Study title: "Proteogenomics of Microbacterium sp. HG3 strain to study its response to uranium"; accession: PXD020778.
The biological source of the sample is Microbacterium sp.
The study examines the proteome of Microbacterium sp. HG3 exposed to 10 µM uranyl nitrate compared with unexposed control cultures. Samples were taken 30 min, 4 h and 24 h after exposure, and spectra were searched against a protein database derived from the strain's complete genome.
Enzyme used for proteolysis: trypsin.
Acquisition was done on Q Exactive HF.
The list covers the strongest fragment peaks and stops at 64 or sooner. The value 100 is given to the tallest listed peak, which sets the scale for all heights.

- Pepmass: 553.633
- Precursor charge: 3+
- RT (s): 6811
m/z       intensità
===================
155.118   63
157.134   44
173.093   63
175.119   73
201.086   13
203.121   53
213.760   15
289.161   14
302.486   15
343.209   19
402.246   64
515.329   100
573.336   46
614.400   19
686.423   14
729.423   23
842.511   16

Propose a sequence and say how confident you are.
VMTAVDEALDVLINR
Posterior probability: 99%
Runners-up: none

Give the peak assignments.
515.33 y4, 175.12 y1, 402.25 y3, 173.09 TA internal, 203.12 a2, 729.42 y6, 614.40 y5, 842.51 y7, 289.16 y2, 201.09 EA internal

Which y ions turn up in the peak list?
y1, y2, y3, y4, y5, y6 and y7.

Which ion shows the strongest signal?
m/z 515.329 is labelled y4, which refers to the last 4 residues (LINR), charge 1+.

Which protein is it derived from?
Flagellar hook-associated protein 1 (flgK, A0AAJ5VCY2, Microbacterium maritypicum), residues 449 to 463.